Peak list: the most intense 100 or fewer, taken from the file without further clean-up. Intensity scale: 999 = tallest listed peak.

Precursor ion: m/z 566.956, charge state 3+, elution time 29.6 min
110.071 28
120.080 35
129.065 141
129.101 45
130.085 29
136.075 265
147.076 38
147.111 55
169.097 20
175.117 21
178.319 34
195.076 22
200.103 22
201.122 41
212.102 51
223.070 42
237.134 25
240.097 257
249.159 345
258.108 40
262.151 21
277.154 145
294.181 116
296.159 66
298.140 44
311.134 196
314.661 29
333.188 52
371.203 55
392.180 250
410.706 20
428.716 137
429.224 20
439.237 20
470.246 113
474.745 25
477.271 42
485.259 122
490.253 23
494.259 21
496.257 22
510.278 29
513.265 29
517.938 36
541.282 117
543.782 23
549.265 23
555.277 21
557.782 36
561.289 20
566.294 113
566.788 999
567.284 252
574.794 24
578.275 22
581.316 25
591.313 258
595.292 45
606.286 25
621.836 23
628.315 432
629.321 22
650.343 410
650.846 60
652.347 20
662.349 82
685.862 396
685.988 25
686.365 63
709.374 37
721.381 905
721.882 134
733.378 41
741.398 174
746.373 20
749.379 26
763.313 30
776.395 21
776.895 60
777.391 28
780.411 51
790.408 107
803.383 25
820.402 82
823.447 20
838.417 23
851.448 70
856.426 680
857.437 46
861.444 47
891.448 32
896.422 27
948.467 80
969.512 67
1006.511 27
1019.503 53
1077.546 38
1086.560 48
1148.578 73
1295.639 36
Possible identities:
#1 EQAAGRPGAAGAAPAQ(deam)FK	confident, 98%
Calculated monoisotopic mass: 1697.8485 Da
Matched intensity: 43%
Backbone bonds with an ion: 12 of 17
Residues whose order the peaks leave open: E1-Q2, P7-A9, G11-A12, A15-Q16
Ions assigned: y1 (147.111); y2 (294.181); y4 (494.259); y5 (591.313); y5++ (296.159); y6 (662.349); y8 (790.408); y9 (861.444); y12 (1086.560); y12++ (543.782); y13++ (621.836); y14++ (650.343); y15++ (685.862); y16++ (721.381); b2 (258.108); b9 (838.417); y1-H2O (129.101); y1-NH3 (130.085); y2-NH3 (277.154); y17-NH3++ (776.895); b2-H2O (240.097); b3-H2O (311.134); b6-H2O (595.292); b9-H2O (820.402); b9-H2O++ (410.706); b10-H2O (891.448); b11-H2O (948.467); b12-H2O (1019.503); int AG (129.065); int AP (169.097); int QA (200.103); int PAQ(deam) (298.140); immonium F (120.080); y14++ 13C (650.846); y15++ 13C (686.365); y16++ 13C (721.882); y17-NH3++ 13C (777.391)

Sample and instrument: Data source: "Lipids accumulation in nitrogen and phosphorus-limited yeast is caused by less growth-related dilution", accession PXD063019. The study covers Yarrowia lipolytica and Rhodotorula toruloides. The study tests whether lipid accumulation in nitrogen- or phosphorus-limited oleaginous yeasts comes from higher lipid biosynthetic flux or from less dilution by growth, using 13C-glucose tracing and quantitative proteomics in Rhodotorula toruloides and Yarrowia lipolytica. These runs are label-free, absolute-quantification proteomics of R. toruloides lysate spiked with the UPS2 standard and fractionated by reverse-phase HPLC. The enzyme used for digestion was trypsin. Note that fragmentation was by HCD.